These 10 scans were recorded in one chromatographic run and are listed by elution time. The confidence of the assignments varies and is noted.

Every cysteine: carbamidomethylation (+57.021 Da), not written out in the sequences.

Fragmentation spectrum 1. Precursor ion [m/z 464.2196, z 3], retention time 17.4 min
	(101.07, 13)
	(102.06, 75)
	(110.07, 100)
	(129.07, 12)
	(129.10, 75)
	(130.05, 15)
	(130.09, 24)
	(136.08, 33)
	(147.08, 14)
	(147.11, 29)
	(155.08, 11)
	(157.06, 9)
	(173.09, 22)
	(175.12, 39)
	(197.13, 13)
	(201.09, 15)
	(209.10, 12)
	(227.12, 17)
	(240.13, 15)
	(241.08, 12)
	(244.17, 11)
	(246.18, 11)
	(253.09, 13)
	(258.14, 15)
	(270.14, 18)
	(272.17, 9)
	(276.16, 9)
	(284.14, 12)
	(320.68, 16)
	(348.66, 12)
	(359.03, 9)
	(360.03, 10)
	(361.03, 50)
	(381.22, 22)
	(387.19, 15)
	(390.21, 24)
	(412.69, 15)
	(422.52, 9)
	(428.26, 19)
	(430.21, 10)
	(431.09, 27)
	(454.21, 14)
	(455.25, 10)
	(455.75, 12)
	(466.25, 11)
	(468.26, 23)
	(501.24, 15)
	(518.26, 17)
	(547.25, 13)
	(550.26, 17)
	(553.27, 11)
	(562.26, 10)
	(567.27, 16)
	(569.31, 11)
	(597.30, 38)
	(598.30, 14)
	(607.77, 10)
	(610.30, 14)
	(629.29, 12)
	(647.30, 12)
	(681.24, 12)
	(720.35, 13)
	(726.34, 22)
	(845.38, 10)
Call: ELRSEEENQEK, probability 0.90
Modified residues: none
Precursor error: -0.2 ppm
Share of listed intensity explained: 34%
Bond coverage: 4 of 10
Peak labels:
101.07: imm Q
102.06: a1
129.10: y1-H2O
130.09: y1-NH3
147.11: y1
258.14: y2-H2O
276.16: y2
381.22: b3-H2O
387.19: y3-NH3
468.26: b4-H2O
501.24: y4-NH3
518.26: y4
597.30: b5-H2O
629.29: y5-H2O
647.30: y5
726.34: b6-H2O

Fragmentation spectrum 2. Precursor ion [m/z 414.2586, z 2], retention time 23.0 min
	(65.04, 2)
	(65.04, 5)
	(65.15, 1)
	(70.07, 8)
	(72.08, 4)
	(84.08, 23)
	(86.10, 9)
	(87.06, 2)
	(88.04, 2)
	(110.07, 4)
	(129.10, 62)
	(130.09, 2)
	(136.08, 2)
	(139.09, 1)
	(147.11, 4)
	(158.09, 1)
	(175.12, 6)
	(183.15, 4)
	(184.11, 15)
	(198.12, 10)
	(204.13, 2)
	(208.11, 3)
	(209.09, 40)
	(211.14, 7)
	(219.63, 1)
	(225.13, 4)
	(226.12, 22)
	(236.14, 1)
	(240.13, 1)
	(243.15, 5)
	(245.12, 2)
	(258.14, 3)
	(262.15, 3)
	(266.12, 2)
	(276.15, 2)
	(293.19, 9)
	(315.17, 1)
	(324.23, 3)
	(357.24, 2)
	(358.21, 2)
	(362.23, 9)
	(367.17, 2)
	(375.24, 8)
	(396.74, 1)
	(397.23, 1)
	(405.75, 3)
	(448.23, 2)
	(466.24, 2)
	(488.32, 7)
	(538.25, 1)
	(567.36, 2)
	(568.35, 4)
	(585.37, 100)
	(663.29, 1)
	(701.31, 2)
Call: NKPLISR, probability 0.99
Modified residues: none
Precursor error: +0.2 ppm
Share of listed intensity explained: 55%
Bond coverage: 6 of 6
Peak labels:
70.07: imm P
84.08: imm K-NH3
86.10: imm L/I
87.06: a1
158.09: y1-NH3
175.12: y1
183.15: int PL-CO
211.14: int PL
225.13: b2-H2O
226.12: b2-NH3
243.15: b2
245.12: y2-NH3
262.15: y2
293.19: y5++
324.23: int PLI
357.24: y6++
358.21: y3-NH3
375.24: y3
405.75: precursor-NH3++
488.32: y4
567.36: y5-H2O
568.35: y5-NH3
585.37: y5

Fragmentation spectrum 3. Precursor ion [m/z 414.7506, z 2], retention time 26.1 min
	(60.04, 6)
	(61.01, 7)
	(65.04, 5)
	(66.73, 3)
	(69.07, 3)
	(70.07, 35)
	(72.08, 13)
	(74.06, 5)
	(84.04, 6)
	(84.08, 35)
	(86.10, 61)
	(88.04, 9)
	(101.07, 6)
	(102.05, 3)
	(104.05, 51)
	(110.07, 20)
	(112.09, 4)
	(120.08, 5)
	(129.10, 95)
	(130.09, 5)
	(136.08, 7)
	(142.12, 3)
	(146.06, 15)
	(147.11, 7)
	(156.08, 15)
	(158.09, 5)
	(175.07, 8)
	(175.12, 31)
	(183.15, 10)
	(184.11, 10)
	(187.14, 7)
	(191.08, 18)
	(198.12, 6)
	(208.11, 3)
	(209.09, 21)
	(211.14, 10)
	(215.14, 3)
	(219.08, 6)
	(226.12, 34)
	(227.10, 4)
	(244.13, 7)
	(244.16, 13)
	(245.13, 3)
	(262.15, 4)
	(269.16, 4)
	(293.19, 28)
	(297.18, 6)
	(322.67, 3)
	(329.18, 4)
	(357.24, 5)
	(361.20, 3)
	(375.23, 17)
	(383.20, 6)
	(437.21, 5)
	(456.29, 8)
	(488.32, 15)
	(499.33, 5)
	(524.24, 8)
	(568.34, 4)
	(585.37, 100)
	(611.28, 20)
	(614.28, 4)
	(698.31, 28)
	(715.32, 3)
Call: DKPLISR, probability 0.99
Modified residues: none
Precursor error: +0.2 ppm
Share of listed intensity explained: 47%
Bond coverage: 6 of 6
Peak labels:
60.04: imm S
70.07: imm P
84.08: imm K-NH3
86.10: imm L/I
88.04: a1
112.09: imm R-NH3
158.09: y1-NH3
175.12: y1
183.15: int PL-CO
211.14: int PL
226.12: b2-H2O
227.10: b2-NH3
244.13: b2
245.13: y2-NH3
262.15: y2
293.19: y5++
357.24: y6++
375.23: y3
488.32: y4
568.34: y5-NH3
585.37: y5

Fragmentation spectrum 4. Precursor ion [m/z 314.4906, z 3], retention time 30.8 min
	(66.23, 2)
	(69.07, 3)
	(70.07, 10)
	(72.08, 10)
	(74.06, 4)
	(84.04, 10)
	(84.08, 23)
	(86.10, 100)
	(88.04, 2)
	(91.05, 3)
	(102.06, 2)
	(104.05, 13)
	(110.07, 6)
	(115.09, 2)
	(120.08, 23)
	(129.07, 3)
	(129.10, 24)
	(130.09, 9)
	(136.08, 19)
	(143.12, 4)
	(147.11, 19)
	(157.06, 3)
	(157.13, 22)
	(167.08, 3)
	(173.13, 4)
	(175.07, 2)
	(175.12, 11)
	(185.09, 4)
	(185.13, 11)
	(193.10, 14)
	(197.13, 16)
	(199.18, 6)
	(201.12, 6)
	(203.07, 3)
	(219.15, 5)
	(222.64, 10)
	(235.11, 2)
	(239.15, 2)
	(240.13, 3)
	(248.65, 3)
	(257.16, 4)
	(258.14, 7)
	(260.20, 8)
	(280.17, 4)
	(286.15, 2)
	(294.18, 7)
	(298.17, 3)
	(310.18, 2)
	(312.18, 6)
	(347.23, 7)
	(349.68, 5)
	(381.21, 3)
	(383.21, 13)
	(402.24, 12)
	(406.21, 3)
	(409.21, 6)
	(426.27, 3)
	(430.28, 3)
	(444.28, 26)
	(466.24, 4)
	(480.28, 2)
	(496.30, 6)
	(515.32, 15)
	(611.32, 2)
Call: MKEFMQK, probability 0.75
Peak labels:
74.06: y1++
84.04: imm E-H2O
84.08: imm K-NH3
102.06: imm E
104.05: imm M
120.08: imm F
129.10: y1-H2O
130.09: y1-NH3
147.11: y1
257.16: y2-H2O
258.14: y2-NH3
406.21: y3

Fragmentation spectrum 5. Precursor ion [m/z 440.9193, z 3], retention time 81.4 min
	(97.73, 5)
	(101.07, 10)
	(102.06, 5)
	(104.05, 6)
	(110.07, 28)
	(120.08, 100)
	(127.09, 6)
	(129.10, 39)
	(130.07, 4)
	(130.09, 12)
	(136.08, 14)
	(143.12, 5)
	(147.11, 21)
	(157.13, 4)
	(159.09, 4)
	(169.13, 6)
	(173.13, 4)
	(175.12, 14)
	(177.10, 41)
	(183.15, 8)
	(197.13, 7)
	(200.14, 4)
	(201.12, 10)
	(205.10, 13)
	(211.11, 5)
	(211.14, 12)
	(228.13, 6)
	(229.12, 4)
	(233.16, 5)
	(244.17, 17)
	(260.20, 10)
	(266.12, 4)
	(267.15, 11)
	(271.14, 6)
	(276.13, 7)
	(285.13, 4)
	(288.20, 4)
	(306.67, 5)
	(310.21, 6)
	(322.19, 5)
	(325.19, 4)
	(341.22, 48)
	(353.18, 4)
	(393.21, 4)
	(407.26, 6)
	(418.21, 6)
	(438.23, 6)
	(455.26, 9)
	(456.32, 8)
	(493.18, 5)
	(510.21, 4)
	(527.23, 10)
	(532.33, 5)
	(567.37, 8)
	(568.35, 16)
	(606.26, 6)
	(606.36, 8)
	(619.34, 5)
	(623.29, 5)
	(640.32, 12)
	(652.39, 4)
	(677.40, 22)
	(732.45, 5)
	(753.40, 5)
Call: NFHQLLLNPPK, probability 0.99
Modified residues: none
Precursor error: +0.8 ppm
Share of listed intensity explained: 51%
Bond coverage: 7 of 10
Peak labels:
101.07: imm Q
110.07: imm H
120.08: imm F
129.10: y1-H2O
130.09: y1-NH3
147.11: y1
228.13: y4++
244.17: y2
266.12: int HQ
325.19: int LNP
341.22: y3
438.23: y4-NH3
455.26: y4
510.21: b4-NH3
527.23: b4
568.35: y5
623.29: b5-NH3
640.32: b5
753.40: b6

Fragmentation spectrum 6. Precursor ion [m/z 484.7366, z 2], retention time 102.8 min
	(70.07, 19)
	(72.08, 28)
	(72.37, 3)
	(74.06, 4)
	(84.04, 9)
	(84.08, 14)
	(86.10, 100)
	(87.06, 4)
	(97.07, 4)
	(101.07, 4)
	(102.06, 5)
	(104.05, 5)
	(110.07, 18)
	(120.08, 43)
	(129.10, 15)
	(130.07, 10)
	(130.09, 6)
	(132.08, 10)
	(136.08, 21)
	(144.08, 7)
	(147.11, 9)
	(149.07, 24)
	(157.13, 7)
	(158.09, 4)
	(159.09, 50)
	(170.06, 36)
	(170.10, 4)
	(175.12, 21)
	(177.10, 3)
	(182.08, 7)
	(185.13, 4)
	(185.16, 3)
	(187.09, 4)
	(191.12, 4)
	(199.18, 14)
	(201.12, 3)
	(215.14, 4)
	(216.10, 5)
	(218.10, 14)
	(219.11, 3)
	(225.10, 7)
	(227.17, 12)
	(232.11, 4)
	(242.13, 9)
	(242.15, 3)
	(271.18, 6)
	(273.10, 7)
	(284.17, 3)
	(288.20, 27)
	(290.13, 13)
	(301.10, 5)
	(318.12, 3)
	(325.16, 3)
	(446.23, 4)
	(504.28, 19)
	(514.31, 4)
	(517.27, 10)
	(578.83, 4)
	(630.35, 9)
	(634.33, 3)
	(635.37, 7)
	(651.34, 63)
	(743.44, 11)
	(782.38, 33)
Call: WMFSEIR, probability 0.99
Modified residues: none
Precursor error: +0.1 ppm
Share of listed intensity explained: 48%
Bond coverage: 5 of 6
Peak labels:
84.04: imm E-H2O
86.10: imm L/I
102.06: imm E
104.05: imm M
120.08: imm F
158.09: y1-NH3
159.09: imm W
175.12: y1
271.18: y2-NH3
288.20: y2
290.13: a2
318.12: b2
504.28: y4
651.34: y5
782.38: y6
Probable second peptide in the scan: LLLLAGVDR (2+), giving b2 227.17, y4 446.23, y5 517.27, y6 630.35, y7 743.44

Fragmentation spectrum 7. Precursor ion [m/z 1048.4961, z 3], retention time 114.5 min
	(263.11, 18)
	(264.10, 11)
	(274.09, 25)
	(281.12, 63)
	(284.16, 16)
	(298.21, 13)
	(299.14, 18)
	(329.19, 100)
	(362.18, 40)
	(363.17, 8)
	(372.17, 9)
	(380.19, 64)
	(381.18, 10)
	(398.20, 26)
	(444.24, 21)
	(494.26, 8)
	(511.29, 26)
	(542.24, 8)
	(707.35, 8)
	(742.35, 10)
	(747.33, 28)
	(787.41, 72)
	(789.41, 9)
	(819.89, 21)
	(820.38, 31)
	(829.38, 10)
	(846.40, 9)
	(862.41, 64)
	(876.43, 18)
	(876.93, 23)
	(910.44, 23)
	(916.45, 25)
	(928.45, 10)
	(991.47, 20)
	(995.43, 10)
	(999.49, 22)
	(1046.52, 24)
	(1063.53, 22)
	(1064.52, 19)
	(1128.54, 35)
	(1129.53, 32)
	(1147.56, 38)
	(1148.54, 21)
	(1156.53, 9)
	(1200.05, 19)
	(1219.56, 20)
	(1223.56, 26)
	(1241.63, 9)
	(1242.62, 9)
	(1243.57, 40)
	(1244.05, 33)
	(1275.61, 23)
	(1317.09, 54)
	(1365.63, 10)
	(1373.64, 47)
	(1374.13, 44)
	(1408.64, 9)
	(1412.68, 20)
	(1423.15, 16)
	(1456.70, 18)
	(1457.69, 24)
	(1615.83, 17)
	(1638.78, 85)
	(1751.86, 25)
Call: NPSVIFSSCGDLDLPEHQTSLVSSEDGPR, probability 0.99
Modified residues: only the fixed ones
Precursor error: +4.8 ppm
Share of listed intensity explained: 52%
Bond coverage: 15 of 28
Peak labels:
281.12: b3-H2O
284.16: int PSV
299.14: b3
329.19: y3
380.19: b4-H2O
381.18: b4-NH3
398.20: b4
494.26: b5-NH3
511.29: b5
747.33: y7
819.89: y15++
829.38: y8-NH3
846.40: y8
876.43: y16++
876.93: y16++ iso1
1046.52: y10
1147.56: y11
1156.53: y21++
1200.05: y22++
1243.57: y23++
1275.61: y12
1317.09: y24++
1373.64: y25++
1412.68: y13
1457.69: y27-H2O++
1638.78: y15
1751.86: y16

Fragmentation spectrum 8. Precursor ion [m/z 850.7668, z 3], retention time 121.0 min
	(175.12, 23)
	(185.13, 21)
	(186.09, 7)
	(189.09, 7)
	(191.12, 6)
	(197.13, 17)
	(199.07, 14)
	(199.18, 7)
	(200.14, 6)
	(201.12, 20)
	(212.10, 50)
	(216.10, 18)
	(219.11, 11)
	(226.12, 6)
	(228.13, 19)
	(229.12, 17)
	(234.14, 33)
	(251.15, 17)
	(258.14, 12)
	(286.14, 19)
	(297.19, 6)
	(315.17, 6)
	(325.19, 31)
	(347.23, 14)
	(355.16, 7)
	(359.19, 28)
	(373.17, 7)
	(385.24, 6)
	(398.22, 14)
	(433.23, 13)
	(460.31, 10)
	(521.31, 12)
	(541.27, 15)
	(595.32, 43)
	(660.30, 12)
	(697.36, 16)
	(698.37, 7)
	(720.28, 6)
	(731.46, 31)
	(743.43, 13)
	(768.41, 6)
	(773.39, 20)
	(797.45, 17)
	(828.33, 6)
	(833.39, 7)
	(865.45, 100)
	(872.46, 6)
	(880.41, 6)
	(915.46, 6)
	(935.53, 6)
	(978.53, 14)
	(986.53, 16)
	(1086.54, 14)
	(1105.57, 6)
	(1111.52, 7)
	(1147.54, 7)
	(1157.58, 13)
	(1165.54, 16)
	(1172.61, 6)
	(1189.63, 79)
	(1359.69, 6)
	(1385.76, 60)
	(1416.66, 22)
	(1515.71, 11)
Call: DGLSSYDLSQVPVPNLPAGVHEAGK, probability 0.90
Modified residues: none
Precursor error: +0.9 ppm
Share of listed intensity explained: 46%
Bond coverage: 9 of 24
Peak labels:
226.12: int PAG
228.13: int AGV
258.14: a3
286.14: b3
315.17: int SQV
325.19: int QVP
355.16: b4-H2O
373.17: b4
433.23: y9++
521.31: int PVPNL
541.27: y5
595.32: y12++
697.36: y7
720.28: b7-H2O
768.41: y8
865.45: y9
978.53: y10
1147.54: b11-H2O
1165.54: b11
1172.61: y12-NH3
1189.63: y12
1385.76: y14

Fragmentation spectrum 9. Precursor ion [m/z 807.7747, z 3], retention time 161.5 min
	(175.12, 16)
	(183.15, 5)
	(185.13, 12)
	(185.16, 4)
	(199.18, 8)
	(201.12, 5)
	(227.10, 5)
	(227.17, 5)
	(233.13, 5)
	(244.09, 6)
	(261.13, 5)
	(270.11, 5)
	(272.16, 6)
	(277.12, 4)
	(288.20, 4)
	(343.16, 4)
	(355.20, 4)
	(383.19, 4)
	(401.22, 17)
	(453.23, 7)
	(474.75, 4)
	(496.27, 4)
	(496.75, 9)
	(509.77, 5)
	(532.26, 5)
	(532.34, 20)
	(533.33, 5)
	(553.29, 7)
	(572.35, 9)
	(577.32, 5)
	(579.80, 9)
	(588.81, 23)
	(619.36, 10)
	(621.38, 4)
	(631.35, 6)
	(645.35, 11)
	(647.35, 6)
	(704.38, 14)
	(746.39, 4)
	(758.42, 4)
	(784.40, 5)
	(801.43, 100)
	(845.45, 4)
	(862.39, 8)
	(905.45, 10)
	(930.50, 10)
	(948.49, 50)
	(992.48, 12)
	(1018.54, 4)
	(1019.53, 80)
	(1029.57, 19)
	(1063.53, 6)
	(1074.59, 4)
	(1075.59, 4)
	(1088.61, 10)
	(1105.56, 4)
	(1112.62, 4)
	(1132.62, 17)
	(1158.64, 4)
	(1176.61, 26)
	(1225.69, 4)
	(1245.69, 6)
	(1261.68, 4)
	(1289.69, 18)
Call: LASPIHPDVVM(ox)LIAFPGDILMR, probability 0.99
Modified residues: oxidation on M11
Precursor error: +2.6 ppm
Share of listed intensity explained: 71%
Bond coverage: 13 of 21
Peak labels:
175.12: y1
185.13: b2
199.18: int LI-CO
227.17: int LI
233.13: int M(ox)L-CO
261.13: int M(ox)L
270.11: int PGD
272.16: b3
383.19: int PGDI
401.22: y7++
474.75: y8++
496.27: int PGDIL
579.80: b11-H2O++
588.81: b11++
619.36: b6
645.35: b12++
647.35: y5
704.38: y6
784.40: y7-NH3
801.43: y7
930.50: b9
948.49: y8
1018.54: y18-NH3++
1019.53: y9
1029.57: b10
1132.62: y10
1176.61: b11
1225.69: b12-CH4SO
1245.69: y11
1289.69: b12

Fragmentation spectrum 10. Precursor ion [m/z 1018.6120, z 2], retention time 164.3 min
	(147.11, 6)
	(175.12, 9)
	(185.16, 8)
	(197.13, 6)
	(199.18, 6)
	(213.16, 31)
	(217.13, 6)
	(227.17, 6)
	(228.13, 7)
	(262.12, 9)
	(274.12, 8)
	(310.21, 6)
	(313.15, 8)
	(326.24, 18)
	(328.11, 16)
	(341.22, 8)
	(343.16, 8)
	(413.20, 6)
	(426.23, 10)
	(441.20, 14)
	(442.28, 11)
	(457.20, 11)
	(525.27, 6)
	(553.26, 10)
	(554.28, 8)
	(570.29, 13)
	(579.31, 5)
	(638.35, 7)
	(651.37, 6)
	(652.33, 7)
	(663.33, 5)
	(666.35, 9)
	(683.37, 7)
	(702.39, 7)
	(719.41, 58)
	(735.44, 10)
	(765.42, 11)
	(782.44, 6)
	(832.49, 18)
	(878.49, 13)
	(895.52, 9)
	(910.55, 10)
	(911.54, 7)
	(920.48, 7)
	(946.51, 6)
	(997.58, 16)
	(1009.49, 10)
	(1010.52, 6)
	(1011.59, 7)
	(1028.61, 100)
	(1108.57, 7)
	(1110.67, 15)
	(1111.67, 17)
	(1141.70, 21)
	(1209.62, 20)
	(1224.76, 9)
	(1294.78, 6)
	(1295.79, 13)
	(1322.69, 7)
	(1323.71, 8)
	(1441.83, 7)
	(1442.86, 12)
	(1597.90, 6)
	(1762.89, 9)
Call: VLILNDNLIPVLPTNLFK, probability 0.99
Modified residues: none
Precursor error: +0.6 ppm
Share of listed intensity explained: 51%
Bond coverage: 9 of 17
Peak labels:
147.11: y1
185.16: a2
197.13: int PV
199.18: int LI-CO
213.16: b2
227.17: int LI
228.13: int LN
310.21: int IPV
313.15: int PTN
326.24: b3
341.22: int ILN
343.16: int LND
426.23: int LPTN
457.20: int LNDN
651.37: b6-NH3
702.39: y6-NH3
719.41: y6
765.42: b7-NH3
782.44: b7
832.49: y7
895.52: b8
1011.59: y9-NH3
1028.61: y9
1141.70: y10
1597.90: y14

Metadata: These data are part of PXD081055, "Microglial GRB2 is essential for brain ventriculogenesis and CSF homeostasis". Sample: Mus musculus. The sample: material: whole brain; genotype: microglia-specific Grb2 knockout (Cx3cr1-Cre Grb2 fl/fl); health: hydrocephalus. The sample was digested using trypsin. Spectra from Q Exactive Plus, fragmentation method HCD.